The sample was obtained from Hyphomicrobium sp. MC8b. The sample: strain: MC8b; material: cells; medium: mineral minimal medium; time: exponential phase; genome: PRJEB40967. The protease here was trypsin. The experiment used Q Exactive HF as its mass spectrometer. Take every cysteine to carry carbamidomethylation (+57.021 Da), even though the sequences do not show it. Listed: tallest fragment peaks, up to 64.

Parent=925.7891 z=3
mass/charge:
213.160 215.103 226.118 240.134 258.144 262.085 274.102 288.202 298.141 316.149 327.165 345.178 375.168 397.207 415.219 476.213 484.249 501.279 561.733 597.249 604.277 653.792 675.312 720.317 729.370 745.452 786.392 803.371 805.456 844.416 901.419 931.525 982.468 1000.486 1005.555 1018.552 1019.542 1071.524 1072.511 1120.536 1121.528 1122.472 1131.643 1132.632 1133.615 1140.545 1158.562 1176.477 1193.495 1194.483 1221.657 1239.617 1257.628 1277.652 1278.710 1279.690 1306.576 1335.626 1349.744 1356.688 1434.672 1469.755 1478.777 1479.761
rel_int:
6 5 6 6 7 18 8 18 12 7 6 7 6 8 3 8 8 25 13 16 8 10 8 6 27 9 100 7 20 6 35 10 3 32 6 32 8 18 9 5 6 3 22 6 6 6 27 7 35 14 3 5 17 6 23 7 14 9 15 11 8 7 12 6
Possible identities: {"NM[+15.9949]ITGAAQM[+15.9949]DGAILVVSAVDGPMPQTR": "high"}
Calculated mass: 2774.3401 Da; Precursor mass error: +1.9 ppm; Share of listed intensity explained: 57%; Bond coverage: 18 of 26; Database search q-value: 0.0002
Ions assigned: 213.160 [internal LV], 215.103 [internal VD], 226.118 [internal PQ], 240.134 [internal VSA-H2O], 258.144 [internal VSA], 262.085 [b2], 327.165 [internal PQT], 375.168 [b3], 476.213 [b4], 484.249 [y4-NH3], 501.279 [y4], 604.277 [b6], 675.312 [b7], 729.370 [y6], 786.392 [y7], 803.371 [b8], 901.419 [y8], 982.468 [y9-H2O], 1000.486 [y9], 1071.524 [y10], 1122.472 [b11], 1140.545 [y11-H2O], 1158.562 [y11], 1176.477 [b12-NH3], 1193.495 [b12], 1239.617 [y12-H2O], 1257.628 [y12], 1306.576 [b13], 1356.688 [y13], 1469.755 [y14]